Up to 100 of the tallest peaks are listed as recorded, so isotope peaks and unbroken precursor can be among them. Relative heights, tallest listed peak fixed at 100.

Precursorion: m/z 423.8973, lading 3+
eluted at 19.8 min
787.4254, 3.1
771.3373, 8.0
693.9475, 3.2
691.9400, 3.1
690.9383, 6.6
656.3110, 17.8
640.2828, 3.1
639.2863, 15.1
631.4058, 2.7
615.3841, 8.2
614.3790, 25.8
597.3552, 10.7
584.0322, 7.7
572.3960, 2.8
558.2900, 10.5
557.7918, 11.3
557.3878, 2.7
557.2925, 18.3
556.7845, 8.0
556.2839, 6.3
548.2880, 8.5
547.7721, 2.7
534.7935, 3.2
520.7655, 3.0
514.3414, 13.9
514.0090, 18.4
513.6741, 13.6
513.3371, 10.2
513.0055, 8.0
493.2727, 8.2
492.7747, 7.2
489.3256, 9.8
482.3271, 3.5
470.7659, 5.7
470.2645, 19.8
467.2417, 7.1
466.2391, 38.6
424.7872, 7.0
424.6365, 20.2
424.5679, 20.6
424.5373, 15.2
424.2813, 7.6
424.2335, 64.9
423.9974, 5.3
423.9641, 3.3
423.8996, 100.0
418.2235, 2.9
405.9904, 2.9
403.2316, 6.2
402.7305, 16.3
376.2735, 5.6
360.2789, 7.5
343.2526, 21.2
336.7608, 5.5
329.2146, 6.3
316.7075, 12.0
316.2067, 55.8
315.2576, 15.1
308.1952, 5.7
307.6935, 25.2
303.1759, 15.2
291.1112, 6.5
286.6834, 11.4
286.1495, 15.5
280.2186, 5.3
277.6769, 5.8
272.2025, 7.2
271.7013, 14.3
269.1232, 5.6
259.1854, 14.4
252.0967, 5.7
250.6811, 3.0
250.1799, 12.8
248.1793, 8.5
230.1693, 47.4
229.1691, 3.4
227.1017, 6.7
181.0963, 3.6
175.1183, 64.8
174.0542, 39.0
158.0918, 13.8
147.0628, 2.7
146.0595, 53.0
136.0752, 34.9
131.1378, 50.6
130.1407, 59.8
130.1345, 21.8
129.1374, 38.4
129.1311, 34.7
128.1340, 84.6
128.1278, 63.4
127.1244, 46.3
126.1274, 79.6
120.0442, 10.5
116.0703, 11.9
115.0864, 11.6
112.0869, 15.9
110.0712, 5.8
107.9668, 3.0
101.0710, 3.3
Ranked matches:
1. (tmt)-IRDW(kyn)YQR (strong)
PTMs: a TMT 6/10/11-plex tag on the N-terminus and oxidation to kynurenine on W4 | Theoretical neutral mass: 1268.6829 Da | Share of listed intensity explained: 65% | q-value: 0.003
Ion assignments:
* 101.07 = imm Q
* 112.09 = imm R-NH3
* 126.13 = tag reporter
* 127.12 = tag reporter
* 128.13 = tag reporter
* 128.13 = tag reporter
* 129.13 = tag reporter
* 129.14 = tag reporter
* 130.13 = tag reporter
* 130.14 = tag reporter
* 131.14 = tag reporter
* 136.08 = imm Y
* 158.09 = y1-NH3
* 175.12 = y1
* 230.17 = intact tag
* 250.18 = b2^2
* 250.68 = b2^2 iso1
* 286.15 = y2-NH3
* 303.18 = y2
* 307.69 = b3^2
* 308.20 = b3^2 iso1
* 315.26 = a1
* 343.25 = b1
* 402.73 = b4^2
* 403.23 = b4^2 iso1
* 418.22 = prec-NH3^3
* 423.90 = prec^3
* 424.23 = prec^3 iso1
* 424.57 = prec^3 iso2
* 466.24 = y3
* 467.24 = y3 iso1
* 482.33 = b2-NH3
* 548.29 = b6^2
* 597.36 = b3-NH3
* 614.38 = b3
* 615.38 = b3 iso1
* 639.29 = y4-NH3
* 656.31 = y4
* 771.34 = y5
* 787.43 = b4-NH3

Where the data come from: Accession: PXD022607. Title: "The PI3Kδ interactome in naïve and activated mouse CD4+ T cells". Taxon: Mus musculus. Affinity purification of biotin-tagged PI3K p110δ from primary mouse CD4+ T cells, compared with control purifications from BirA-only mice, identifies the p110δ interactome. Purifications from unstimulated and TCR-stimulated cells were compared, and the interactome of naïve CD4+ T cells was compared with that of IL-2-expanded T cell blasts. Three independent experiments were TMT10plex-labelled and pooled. Experimental condition: material: CD4+ T cell blasts; extract: streptavidin affinity purification; mixed: p110δ-AviTag vs control pull-down, unstimulated vs TCR-stimulated. Enzyme: trypsin. Data were collected with HCD fragmentation on Q Exactive Plus.